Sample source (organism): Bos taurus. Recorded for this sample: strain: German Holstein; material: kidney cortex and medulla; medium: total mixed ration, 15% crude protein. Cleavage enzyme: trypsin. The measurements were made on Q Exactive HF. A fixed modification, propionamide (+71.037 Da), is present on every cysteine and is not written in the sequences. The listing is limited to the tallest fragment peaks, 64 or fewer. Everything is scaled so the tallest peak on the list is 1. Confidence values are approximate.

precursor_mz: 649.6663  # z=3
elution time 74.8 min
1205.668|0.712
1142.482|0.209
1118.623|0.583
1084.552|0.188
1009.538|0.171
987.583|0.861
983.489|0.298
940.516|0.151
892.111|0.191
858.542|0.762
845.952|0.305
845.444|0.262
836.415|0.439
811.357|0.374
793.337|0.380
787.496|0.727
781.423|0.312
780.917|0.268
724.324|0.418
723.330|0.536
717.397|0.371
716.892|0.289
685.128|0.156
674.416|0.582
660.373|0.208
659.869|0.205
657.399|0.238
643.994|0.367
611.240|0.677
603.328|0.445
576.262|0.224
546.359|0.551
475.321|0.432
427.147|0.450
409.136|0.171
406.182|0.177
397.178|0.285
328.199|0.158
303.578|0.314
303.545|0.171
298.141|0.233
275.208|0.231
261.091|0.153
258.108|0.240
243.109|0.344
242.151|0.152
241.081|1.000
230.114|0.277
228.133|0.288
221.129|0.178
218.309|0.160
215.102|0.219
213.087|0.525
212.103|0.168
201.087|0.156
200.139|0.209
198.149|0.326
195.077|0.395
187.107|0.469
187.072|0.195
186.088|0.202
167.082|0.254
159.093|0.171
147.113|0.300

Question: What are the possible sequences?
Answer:
1) QEEGANLSMEALQASLKK - 99%

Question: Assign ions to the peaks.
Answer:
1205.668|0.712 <y11>
1142.482|0.209 <b11-H2O>
1118.623|0.583 <y10>
1084.552|0.188 <?>
1009.538|0.171 <?>
987.583|0.861 <y9>
983.489|0.298 <?>
940.516|0.151 <?>
892.111|0.191 <?>
858.542|0.762 <y8>
845.952|0.305 <y16^2 iso1>
845.444|0.262 <y16^2>
836.415|0.439 <?>
811.357|0.374 <b8-H2O>
793.337|0.380 <?>
787.496|0.727 <y7>
781.423|0.312 <y15^2 iso1>
780.917|0.268 <y15^2>
724.324|0.418 <b7-H2O>
723.330|0.536 <?>
717.397|0.371 <y13^2 iso1>
716.892|0.289 <y13^2>
685.128|0.156 <?>
674.416|0.582 <y6>
660.373|0.208 <y12^2 iso1>
659.869|0.205 <y12^2>
657.399|0.238 <y6-NH3>
643.994|0.367 <parent-NH3^3>
611.240|0.677 <b6-H2O>
603.328|0.445 <y11^2>
576.262|0.224 <?>
546.359|0.551 <y5>
475.321|0.432 <y4>
427.147|0.450 <b4-NH3>
409.136|0.171 <?>
406.182|0.177 <?>
397.178|0.285 <?>
328.199|0.158 <?>
303.578|0.314 <?>
303.545|0.171 <?>
298.141|0.233 <?>
275.208|0.231 <y2>
261.091|0.153 <int ME>
258.108|0.240 <b2>
243.109|0.344 <int GAN>
242.151|0.152 <int LQ>
241.081|1.000 <b2-NH3>
230.114|0.277 <a2>
228.133|0.288 <int NL>
221.129|0.178 <?>
218.309|0.160 <?>
215.102|0.219 <?>
213.087|0.525 <?>
212.103|0.168 <?>
201.087|0.156 <int EA>
200.139|0.209 <int NL-CO>
198.149|0.326 <?>
195.077|0.395 <?>
187.107|0.469 <?>
187.072|0.195 <int EG>
186.088|0.202 <int AN>
167.082|0.254 <?>
159.093|0.171 <?>
147.113|0.300 <y1>